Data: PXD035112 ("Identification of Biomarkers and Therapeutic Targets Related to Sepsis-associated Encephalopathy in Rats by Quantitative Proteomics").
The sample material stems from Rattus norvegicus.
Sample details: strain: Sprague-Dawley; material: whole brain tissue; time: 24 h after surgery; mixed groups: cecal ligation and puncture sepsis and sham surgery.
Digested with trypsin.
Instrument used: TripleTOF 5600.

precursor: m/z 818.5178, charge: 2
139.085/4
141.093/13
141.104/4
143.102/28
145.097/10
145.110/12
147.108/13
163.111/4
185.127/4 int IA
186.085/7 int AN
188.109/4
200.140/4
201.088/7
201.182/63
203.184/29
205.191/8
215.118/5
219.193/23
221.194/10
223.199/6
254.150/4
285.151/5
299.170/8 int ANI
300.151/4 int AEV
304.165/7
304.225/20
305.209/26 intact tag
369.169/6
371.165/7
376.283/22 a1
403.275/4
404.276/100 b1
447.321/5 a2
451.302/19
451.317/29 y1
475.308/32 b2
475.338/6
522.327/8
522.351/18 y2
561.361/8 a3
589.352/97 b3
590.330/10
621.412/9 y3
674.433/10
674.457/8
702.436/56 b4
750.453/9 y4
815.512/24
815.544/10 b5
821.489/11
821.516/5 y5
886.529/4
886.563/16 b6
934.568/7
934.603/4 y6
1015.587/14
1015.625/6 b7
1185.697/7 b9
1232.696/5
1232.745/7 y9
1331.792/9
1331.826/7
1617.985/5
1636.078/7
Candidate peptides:
1) [iTRAQ8plex]-VANIIAEVAK[iTRAQ8plex] 99%
PTMs: an iTRAQ 8-plex tag on the N-terminus and an iTRAQ 8-plex tag on K10
Chemical formula: C60[13C]14H130N18[15N]2O20
Calculated monoisotopic mass: 1635.0181 Da
Cleavages seen: 9 of 9
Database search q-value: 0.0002
Protein match: Rap1 GTPase-GDP dissociation stimulator 1 (Rap1gds1, A0A0G2K1D2)
Residues: 68-77
Organism: Rattus norvegicus
Precursor neutral mass: 1635.021 Da
Order taken from the database: none